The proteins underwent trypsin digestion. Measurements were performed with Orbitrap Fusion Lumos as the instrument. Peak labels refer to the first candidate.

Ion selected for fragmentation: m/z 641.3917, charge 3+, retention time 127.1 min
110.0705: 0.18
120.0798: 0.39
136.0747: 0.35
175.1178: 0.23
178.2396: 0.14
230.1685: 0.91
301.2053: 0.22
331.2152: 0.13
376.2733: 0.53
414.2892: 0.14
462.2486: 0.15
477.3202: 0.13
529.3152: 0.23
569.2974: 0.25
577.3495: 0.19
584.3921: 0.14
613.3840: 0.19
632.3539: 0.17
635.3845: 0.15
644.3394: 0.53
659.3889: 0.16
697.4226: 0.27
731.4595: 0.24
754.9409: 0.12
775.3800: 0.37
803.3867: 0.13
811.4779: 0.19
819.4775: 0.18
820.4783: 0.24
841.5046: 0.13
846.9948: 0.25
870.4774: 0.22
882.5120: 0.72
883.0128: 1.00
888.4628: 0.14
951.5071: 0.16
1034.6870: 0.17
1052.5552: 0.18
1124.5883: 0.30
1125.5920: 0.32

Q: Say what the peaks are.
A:
230.1685 tag ion
301.2053 b1
376.2733 y1
414.2892 b2
529.3152 b3
635.3845 parent-H2O+++
644.3394 b4
697.4226 y8++
754.9409 y9++
775.3800 b5
811.4779 y10++
888.4628 b6
1034.6870 y5

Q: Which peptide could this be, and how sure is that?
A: (tmt)-ALDDMISTLK(tmt)K(tmt)
Certainty: 0.99
Runners-up: none in contention

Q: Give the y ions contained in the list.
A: y1, y5, y8, y9 and y10.

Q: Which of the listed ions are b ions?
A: b1, b2, b3, b4, b5 and b6.

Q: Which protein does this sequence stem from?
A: T-complex protein 1 subunit gamma (CCT3, A0ABI7XF76), residues 129 to 139.

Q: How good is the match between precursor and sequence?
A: The deviation from the calculated m/z of 641.3915 is +0.3 ppm.